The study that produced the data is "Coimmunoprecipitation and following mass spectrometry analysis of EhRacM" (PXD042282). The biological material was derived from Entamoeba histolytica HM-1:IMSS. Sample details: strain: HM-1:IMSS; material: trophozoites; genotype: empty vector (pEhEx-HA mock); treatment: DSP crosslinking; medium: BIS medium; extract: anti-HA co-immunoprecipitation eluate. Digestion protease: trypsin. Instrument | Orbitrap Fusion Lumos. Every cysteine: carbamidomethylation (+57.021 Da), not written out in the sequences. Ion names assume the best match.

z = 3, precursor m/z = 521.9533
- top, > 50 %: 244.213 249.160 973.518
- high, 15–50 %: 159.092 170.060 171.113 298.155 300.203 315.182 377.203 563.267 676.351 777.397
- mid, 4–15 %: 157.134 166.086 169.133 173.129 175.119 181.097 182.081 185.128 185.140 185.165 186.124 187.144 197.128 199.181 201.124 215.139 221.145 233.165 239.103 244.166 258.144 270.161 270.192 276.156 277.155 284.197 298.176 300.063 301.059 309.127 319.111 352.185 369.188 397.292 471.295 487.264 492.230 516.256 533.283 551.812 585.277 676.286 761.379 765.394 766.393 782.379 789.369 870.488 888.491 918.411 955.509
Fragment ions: [(159.092, "Imm-W"), (249.160, "a2"), (258.144, "y2-H2O"), (276.156, "y2"), (277.155, "b2"), (298.176, "internal PVT"), (377.203, "y3"), (487.264, "y9^2"), (492.230, "y4"), (563.267, "y5"), (676.351, "y6"), (777.397, "y7"), (870.488, "b7-H2O"), (888.491, "b7"), (955.509, "y9-H2O"), (973.518, "y9")]
Hits: {"YLWKPVTIADTEK": "99%"}
Mods: none | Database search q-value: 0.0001 | Order not fixed by the main ion series: Y1-L2, W3-K4, P5-V6, E12-K13